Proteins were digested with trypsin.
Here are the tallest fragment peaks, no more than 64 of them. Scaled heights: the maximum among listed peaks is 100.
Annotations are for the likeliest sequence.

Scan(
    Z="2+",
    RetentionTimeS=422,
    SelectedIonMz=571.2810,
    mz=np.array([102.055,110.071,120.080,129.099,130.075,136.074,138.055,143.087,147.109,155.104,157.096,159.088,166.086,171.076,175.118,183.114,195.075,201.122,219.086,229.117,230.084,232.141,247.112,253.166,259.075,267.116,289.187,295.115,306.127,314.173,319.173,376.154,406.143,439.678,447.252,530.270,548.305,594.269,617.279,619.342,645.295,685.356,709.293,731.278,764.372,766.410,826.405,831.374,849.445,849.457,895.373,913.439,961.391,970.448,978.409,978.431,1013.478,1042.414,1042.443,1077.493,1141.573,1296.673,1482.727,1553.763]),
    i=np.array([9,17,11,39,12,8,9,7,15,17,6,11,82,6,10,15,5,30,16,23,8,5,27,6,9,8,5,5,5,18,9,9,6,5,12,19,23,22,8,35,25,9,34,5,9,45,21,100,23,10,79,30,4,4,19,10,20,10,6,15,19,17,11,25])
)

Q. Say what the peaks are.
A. 289.187 y3 +AAK, 447.252 y5 +SA, 548.305 y6 +T, 619.342 y7 +A, 766.410 y8 +F, 913.439 y9 +M(ox), 229.117 b2 +VE, 376.154 b3 +M(ox), 594.269 b5 +FA, 849.445 y9-CH4SO, 201.122 a2, 102.055 imm(E), 120.080 imm(F)

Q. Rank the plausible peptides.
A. VEM(ox)FATSAAAK (prob. 99%)

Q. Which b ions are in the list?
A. b2, b3 and b5.